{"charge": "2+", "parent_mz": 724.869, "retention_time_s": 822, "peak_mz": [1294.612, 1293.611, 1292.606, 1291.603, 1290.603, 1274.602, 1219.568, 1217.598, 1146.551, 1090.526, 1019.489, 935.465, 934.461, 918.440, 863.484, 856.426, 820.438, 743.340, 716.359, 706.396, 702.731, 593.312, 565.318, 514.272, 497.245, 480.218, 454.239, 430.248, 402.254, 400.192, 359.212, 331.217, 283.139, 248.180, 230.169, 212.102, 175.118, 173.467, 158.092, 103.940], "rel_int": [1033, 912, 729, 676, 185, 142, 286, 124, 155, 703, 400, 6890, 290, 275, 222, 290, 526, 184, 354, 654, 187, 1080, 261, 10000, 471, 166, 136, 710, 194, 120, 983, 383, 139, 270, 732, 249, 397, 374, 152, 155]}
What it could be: {"(+229.16)-EAYLNDPNAGR": "confident"}
PTMs: a TMT 6/10/11-plex tag on the N-terminus | Theoretical neutral mass: 1447.7258 Da | Intensity explained: 82% | Neutral mass: 1447.723 Da
Ion assignments: 514.272 is y5, 935.465 is b6, 593.312 is b3, 359.212 is b1, 230.169 is whole tag, 430.248 is b2, 1090.526 is y10, 706.396 is b4, 820.438 is b5, 497.245 is y5-NH3, 1019.489 is y9, 175.118 is y1, 331.217 is a1, 716.359 is precursor-NH3^2, 856.426 is y8, 918.440 is b6-NH3, 565.318 is a3, 212.102 is int. PN, 402.254 is a2, 743.340 is y7, 1146.551 is b8, 158.092 is y1-NH3, 283.139 is int. PNA, 1217.598 is b9, 400.192 is y4-NH3

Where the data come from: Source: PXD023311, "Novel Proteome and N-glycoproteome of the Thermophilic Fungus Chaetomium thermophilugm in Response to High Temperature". Sample source (organism): Thermochaetoides thermophila. Sample details: strain: CGMCC 3.17990; material: mycelium; medium: CCM medium; time: 3 days growth; temperature: 30, 50 and 55 °C mixed in one TMT set; fraction: 7. Digestion enzyme: trypsin. The instrument was Q Exactive Plus, and the fragmentation method was HCD.